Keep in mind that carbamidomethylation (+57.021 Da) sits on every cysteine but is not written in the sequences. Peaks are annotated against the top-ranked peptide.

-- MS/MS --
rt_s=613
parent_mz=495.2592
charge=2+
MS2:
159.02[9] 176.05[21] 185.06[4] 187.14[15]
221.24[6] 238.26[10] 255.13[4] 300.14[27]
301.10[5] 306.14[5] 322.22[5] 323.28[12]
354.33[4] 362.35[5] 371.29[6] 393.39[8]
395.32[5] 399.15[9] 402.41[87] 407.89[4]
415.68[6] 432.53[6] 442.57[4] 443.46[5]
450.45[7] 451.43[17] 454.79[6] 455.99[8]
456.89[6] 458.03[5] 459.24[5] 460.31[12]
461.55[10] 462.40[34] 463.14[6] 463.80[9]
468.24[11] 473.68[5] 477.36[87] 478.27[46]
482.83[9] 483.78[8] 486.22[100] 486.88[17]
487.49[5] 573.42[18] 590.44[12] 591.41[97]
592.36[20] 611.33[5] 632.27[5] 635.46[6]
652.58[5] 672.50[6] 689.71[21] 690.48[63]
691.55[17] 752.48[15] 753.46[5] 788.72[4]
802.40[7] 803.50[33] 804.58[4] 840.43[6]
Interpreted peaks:
mz,ion
238.26,y2 +SK[+4.0251]
462.40,y4 +SH
591.41,y5 +E
690.48,y6 +V
803.50,y7 +L
402.41,y7++
187.14,b2 +GE
300.14,b3 +L
752.48,b7
221.24,y2-NH3
573.42,y5-H2O
672.50,y6-H2O
159.02,a2
371.29,a4
486.22,p-H2O++
592.36,y5 isotope
691.55,y6 isotope
753.46,b7 isotope
804.58,y7 isotope
Proposed peptide: GELVESHSK[+4.0251]
Chance of being right: 90%
Mods: a SILAC label on K9; Chemical formula: C41H64[2H]4N12O16; Matched intensity: 55%; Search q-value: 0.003; Source protein: Elongation factor 3A (YEF3, P16521); Residues: 843-851; Neutral mass: 988.504 Da; Order taken from the database: G1-E2, S6-H7, S8-K9

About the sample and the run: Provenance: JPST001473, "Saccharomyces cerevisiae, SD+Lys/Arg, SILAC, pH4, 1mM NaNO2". Sample from Saccharomyces cerevisiae. Recorded for this sample: material: whole cells; medium: SD medium pH 4.0 with arginine and lysine; time: 1 h; extract: SDS-PAGE gel slice, trypsin digest; silac mix: light untreated control and heavy 1 mM NaNO2. The protease here was trypsin. Peptides were fragmented with CID and the spectra were recorded on LTQ Orbitrap. Fragment m/z values are accurate only to about 0.5.